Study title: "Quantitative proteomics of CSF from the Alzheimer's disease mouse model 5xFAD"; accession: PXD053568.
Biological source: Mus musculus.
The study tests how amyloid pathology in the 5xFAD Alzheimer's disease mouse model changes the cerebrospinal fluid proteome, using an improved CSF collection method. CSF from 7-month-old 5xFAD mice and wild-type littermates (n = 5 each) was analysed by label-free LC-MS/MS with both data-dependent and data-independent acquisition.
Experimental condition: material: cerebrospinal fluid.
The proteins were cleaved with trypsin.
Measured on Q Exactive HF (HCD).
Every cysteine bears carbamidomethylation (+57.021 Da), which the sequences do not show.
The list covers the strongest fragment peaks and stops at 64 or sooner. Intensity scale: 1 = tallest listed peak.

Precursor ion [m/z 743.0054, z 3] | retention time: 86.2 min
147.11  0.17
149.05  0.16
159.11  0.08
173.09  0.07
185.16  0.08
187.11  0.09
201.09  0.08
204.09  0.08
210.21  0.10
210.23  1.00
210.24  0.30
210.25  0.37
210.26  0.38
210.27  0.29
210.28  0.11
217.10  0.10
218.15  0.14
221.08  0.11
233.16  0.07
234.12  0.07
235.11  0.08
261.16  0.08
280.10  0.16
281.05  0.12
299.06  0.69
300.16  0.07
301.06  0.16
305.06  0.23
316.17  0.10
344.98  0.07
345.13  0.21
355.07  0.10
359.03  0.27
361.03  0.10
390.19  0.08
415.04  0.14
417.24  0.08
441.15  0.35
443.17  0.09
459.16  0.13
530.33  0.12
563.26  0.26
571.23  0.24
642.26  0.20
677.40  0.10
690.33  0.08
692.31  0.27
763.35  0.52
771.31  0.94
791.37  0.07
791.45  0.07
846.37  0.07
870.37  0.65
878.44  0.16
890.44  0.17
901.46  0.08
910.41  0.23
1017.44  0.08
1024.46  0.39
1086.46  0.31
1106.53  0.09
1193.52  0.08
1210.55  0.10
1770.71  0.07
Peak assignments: y1 +K 147.11; y2 +A 218.15; y5 +SEE 563.26; y6 +E 692.31; y7 +A 763.35; y8 +F 910.41; y9 +N 1024.46; y11 +SV 1210.55; b2 +(+27.99)-NH 280.10; b3 +Y 443.17; b4 +Q 571.23; b5 +A 642.26; b6 +E 771.31; b7 +V 870.37; b8 +F 1017.44; y11-NH3 1193.52; b9-H2O 1086.46; int. AEV 300.16
Interpretation: (+27.99)-NHYQAEVFSVNFAESEEAK
Confidence: more likely than not
Not ruled out: -